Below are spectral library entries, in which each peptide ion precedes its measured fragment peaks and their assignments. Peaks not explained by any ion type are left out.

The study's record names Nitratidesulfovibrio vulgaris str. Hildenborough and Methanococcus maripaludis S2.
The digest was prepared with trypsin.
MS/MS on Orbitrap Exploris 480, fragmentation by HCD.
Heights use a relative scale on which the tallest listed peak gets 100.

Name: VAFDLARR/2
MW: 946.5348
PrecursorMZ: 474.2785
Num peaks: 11
120.082 43 imm(F)
143.118 49 a2
171.113 40 b2
175.120 100 y1
258.176 89 y4(2+)
389.227 72 y6(2+)
424.742 49 y7(2+)
498.315 22 y4-NH3
613.344 22 y5-NH3
831.453 32 y7-NH3
848.478 17 y7
Match probability: 99%

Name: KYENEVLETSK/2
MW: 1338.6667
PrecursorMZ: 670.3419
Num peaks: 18
101.108 8 a1
129.102 100 y1-H2O
130.086 9 y1-NH3
147.113 25 y1
234.145 20 y2
292.167 9 b2
335.193 25 y3
464.235 16 y4
577.321 20 y5
661.338 19 precursor-H2O(2+)
676.391 22 y6
763.363 11 b6
805.429 8 y7
876.451 11 b7
919.474 22 y8
1005.492 14 b8
1048.518 46 y9
1211.582 53 y10
Match probability: 99%

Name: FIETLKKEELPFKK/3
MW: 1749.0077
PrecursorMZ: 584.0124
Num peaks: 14
120.081 73 imm(F)
129.102 74 y1-H2O
130.087 14 y1-NH3
147.113 27 y1
233.165 83 a2
261.160 18 b2
340.187 34 int ELP
519.331 22 y4
680.913 29 y11(2+)
736.431 39 y12-H2O(2+)
745.437 100 y12(2+)
801.977 24 y13(2+)
890.501 14 y7
1018.600 15 y8
Match probability: 99%

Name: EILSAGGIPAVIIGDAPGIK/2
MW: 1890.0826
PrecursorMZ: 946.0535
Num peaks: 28
215.140 12 a2
243.134 17 b2
268.166 5 int GIP
273.120 5 int SAGG
338.208 4 b3-H2O
356.219 5 b3
381.251 5 int IPAV
414.272 16 y4
425.239 6 b4-H2O
443.252 3 b4
485.310 13 y5
496.278 6 b5-H2O
553.300 4 b6-H2O
600.336 7 y6
610.321 13 b7-H2O
628.331 18 b7
657.358 12 y7
713.420 5 a8
723.405 4 b8-H2O
741.416 6 b8
770.442 10 y8
883.528 9 y9
982.594 4 y10
1150.685 100 y12
1320.789 6 y14
1377.814 15 y15
1448.847 4 y16
1535.878 5 y17
Match probability: 99%